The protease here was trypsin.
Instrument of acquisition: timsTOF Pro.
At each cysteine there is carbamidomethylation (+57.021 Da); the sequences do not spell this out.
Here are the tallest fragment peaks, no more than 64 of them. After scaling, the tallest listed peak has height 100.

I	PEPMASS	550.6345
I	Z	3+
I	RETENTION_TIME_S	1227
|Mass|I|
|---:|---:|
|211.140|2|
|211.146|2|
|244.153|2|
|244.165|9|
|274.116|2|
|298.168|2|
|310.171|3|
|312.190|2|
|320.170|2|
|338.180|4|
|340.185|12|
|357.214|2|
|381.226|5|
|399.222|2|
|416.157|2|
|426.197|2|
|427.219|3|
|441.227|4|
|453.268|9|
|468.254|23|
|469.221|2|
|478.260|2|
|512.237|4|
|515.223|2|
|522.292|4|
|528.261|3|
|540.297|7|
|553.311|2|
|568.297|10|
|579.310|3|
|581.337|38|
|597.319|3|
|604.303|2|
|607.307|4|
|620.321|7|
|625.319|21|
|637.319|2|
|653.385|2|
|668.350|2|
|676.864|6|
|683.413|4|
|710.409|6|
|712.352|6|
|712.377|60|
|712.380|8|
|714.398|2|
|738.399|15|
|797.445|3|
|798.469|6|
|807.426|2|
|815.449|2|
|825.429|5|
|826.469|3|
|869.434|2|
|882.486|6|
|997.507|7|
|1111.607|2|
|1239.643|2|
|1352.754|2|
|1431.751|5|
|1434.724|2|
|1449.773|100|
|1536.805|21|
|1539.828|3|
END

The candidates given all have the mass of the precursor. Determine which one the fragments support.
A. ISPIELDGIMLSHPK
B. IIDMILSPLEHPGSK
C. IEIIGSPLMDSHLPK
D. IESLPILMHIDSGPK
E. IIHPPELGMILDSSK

(A)
Ion matches (b and y): 15 for A, 2 for B, 4 for C, 5 for D and 2 for E.

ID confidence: very high
Interpreted peaks: {"244.165": "y2", "320.170": "LSH-18 internal", "338.180": "LSH internal", "340.185": "PIE internal", "381.226": "y3", "399.222": "LDGI internal", "427.219": "SPIE internal", "453.268": "PIEL internal", "468.254": "y4", "469.221": "MLSH internal", "522.292": "b5-18", "540.297": "b5", "568.297": "PIELD internal", "581.337": "y5", "620.321": "y11^2", "625.319": "PIELDG internal", "653.385": "b6", "668.350": "y12-17^2", "676.864": "y12^2", "712.380": "y6", "807.426": "b8-18", "825.429": "b8", "882.486": "y8", "997.507": "y9", "1239.643": "y11", "1431.751": "y13-18", "1449.773": "y13", "1536.805": "y14"}